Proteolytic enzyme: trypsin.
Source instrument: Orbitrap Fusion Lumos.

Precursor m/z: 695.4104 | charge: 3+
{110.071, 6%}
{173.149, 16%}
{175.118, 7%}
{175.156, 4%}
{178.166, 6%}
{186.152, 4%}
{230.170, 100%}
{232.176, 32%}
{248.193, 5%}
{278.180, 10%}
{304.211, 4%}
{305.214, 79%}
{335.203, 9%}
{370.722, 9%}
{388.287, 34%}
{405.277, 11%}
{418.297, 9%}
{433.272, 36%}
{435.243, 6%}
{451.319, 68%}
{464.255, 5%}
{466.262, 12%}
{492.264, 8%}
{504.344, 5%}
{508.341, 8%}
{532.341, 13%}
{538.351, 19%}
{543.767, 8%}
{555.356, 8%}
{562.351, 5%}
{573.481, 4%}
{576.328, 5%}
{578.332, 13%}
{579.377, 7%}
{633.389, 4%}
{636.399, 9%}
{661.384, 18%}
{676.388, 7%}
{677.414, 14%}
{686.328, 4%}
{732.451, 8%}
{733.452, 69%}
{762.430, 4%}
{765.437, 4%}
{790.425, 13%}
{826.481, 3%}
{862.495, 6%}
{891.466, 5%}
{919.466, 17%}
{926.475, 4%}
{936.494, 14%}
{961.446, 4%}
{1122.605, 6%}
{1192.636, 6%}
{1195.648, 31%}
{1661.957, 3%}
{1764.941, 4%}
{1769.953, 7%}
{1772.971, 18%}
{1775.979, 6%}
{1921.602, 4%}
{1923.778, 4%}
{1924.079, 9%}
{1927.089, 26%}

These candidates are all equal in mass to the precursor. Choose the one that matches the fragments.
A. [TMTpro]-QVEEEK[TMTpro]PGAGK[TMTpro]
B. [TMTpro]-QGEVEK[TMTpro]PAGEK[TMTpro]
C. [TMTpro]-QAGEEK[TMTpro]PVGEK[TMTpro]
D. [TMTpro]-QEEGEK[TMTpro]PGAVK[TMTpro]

Best fit: A
The matched b and y ions number 12 for A, 4 for B, 3 for C and 3 for D.

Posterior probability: 99%
Fragment ions: 305.214 (tag ion); 405.277 (a1); 433.272 (b1); 451.319 (y1); 504.344 (a2); 508.341 (y2); 532.341 (b2); 562.351 (y3-NH3); 579.377 (y3); 633.389 (a3); 636.399 (y4); 661.384 (b3); 676.388 (b6++); 733.452 (y5); 762.430 (a4); 790.425 (b4); 826.481 (y10++); 919.466 (b5)